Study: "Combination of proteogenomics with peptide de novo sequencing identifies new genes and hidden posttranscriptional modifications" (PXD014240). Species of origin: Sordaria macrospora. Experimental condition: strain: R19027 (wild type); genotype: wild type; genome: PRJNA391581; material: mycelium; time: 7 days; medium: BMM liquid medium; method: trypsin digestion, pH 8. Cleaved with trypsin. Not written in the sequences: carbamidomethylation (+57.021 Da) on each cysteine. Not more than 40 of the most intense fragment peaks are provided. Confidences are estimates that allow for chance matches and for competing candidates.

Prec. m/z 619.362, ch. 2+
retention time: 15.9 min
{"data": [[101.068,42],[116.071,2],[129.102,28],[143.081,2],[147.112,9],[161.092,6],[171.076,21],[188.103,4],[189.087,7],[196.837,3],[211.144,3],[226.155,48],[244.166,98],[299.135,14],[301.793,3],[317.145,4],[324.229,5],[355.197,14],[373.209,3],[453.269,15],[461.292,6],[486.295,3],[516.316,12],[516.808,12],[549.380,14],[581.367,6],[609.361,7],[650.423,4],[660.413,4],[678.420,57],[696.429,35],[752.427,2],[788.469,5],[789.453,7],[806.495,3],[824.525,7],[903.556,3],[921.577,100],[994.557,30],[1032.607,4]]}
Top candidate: STQPKPLLEPK (0.99)
Matched intensity: 84%
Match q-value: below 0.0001
Protein: Branched-chain-amino-acid aminotransferase (SMACR_03391, A0A8S8ZV85)
Position in protein: 49-59
Species: Sordaria macrospora
Residues whose order the peaks leave open: S1-T2, P6-L7
Annotated peaks: 129.10 = y1-18; 147.11 = y1; 161.09 = a2; 171.08 = b2-18; 189.09 = b2; 211.14 = int PL; 226.16 = y2-18; 244.17 = y2; 299.14 = b3-18; 317.15 = b3; 324.23 = int PLL; 355.20 = y3-18; 373.21 = y3; 453.27 = int PLLE; 461.29 = y8(2+); 486.30 = y4; 516.32 = y9-18(2+); 516.81 = y9-17(2+); 581.37 = y5-18; 678.42 = y6-18; 696.43 = y6; 752.43 = b7; 824.53 = y7; 921.58 = y8; 994.56 = b9; 1032.61 = y9-17